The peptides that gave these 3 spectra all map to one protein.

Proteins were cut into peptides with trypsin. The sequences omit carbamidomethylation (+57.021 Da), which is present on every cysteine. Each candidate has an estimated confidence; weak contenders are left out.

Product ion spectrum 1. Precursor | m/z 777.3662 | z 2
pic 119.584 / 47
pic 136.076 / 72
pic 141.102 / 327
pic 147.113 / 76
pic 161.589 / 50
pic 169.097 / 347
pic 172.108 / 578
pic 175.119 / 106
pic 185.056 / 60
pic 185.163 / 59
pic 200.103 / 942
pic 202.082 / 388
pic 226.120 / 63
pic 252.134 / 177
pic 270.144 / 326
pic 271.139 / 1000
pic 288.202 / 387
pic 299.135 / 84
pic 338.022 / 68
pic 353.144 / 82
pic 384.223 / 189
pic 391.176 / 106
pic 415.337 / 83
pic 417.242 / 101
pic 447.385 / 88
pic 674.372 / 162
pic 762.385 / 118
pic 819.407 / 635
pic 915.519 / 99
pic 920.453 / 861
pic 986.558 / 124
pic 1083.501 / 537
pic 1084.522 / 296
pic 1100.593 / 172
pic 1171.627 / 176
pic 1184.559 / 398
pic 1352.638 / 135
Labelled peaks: 175.12 = y1 +R; 288.20 = y2 +I; 417.24 = y3 +E; 762.39 = y6 +VMD; 819.41 = y7 +G; 920.45 = y8 +T; 1083.50 = y9 +Y; 1184.56 = y10 +T; 1352.64 = y12 +PA; 202.08 = b2 +SN; 299.14 = b3 +P; 185.06 = b2-NH3; 353.14 = b4-NH3; 271.14 = a3; 141.10 = int PA-CO; 169.10 = int PA; 252.13 = int PAT-H2O; 270.14 = int PAT; 136.08 = Imm-Y
Potential peptides:
1) SNPATYTGVMDEIR | 0.99

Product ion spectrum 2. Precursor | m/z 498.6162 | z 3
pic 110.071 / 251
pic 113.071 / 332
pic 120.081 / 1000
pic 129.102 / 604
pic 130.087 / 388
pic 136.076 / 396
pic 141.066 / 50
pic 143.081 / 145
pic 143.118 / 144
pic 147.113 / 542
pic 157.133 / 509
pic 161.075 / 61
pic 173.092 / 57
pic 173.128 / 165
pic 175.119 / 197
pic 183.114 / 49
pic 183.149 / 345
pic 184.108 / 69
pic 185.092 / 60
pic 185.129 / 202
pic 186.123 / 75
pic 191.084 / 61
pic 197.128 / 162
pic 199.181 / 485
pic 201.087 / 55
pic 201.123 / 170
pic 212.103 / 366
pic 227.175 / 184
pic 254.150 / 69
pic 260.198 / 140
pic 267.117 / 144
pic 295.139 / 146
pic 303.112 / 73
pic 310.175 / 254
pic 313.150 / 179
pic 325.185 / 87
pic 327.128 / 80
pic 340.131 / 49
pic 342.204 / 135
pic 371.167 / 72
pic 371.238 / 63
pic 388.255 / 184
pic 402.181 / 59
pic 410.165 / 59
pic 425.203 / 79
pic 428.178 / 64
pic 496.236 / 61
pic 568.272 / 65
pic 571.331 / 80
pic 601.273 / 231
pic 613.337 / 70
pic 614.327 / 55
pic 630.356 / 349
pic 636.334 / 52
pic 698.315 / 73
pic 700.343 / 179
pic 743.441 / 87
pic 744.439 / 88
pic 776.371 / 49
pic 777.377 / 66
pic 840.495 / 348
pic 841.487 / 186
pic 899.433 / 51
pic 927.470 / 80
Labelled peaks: 147.11 = y1 +K; 260.20 = y2 +I; 388.26 = y4 +GA; 630.36 = y6 +NQ; 743.44 = y7 +L; 840.50 = y8 +P; 227.18 = b2 +IL; 342.20 = b3 +D; 129.10 = y1-H2O; 130.09 = y1-NH3; 613.34 = y6-NH3; 636.33 = b6-H2O; 199.18 = a2; 295.14 = int PNT-H2O; 313.15 = int PNT; 325.19 = int PLN; 327.13 = int DPN; 371.17 = int NQGA; 428.18 = int DPNT
Potential peptides:
1) ILDPNTPLNQGAIK | 0.99

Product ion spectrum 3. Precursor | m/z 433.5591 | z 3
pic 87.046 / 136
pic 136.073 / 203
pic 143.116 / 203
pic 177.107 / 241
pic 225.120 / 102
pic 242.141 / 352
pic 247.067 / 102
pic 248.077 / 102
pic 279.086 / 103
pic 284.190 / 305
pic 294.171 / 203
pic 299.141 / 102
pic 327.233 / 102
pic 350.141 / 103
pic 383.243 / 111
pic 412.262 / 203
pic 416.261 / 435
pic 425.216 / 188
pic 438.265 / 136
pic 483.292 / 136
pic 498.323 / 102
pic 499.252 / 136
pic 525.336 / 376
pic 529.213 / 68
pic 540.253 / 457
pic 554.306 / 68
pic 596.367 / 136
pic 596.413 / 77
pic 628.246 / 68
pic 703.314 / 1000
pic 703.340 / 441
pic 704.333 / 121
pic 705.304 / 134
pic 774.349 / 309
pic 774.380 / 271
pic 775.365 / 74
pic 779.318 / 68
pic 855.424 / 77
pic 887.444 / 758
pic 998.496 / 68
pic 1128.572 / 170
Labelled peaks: 425.22 = y3 +MFK; 540.25 = y4 +D; 703.31 = y5 +Y; 774.35 = y6 +A; 887.44 = y7 +I; 1128.57 = y9 +IQ; 412.26 = b4; 525.34 = b5 +I; 596.37 = b6 +A; 499.25 = y8-H2O^2+; 143.12 = a2
Potential peptides:
1) GIIQIAYDMFK | 0.90

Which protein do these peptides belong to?
UvrABC system protein A (uvrA, P56474, Helicobacter pylori).

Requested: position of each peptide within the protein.
ILDPNTPLNQGAIK (295-308), GIIQIAYDMFK (371-381), SNPATYTGVMDEIR (690-703).

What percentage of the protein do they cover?
Covered residues: 39/935 (4%).